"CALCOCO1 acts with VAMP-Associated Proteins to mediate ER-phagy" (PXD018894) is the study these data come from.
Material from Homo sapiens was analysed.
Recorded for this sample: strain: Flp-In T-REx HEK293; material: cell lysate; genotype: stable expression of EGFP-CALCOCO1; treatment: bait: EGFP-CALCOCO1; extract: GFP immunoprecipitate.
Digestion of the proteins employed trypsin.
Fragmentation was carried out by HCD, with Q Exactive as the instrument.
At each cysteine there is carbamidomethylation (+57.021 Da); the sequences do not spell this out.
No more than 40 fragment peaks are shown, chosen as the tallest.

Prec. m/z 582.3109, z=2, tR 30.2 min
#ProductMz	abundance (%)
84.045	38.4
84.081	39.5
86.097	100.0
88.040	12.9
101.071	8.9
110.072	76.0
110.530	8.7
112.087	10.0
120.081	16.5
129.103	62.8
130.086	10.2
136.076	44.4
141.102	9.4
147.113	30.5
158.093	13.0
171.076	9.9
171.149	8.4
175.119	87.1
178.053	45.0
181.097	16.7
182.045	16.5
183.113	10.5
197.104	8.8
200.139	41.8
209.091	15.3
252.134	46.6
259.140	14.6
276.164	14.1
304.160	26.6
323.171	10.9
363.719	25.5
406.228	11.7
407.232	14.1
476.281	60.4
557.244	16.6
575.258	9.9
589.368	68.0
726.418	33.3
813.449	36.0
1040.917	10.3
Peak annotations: y1 175.119; y2 276.164; y4 476.281; y5 589.368; y6 726.418; y6++ 363.719; y7 813.449; y7++ 407.232; b2 209.091; b6 575.258; y1-NH3 158.093; y2-NH3 259.140; b6-H2O 557.244; a1 84.045; a2 181.097; a3 252.134; Imm-L/I 86.097; Imm-Q 101.071; Imm-H 110.072; Imm-R-NH3 112.087
Putative peptide: (-17.03)-QPAASHLTVTR - 0.99
Chemical formula: C50H82N16O16
Precursor error: -1.9 ppm
Bonds covered: 7 of 10
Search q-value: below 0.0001
Measured neutral mass: 1162.607 Da
Residues whose order the peaks leave open: Q1-P2, T8-V9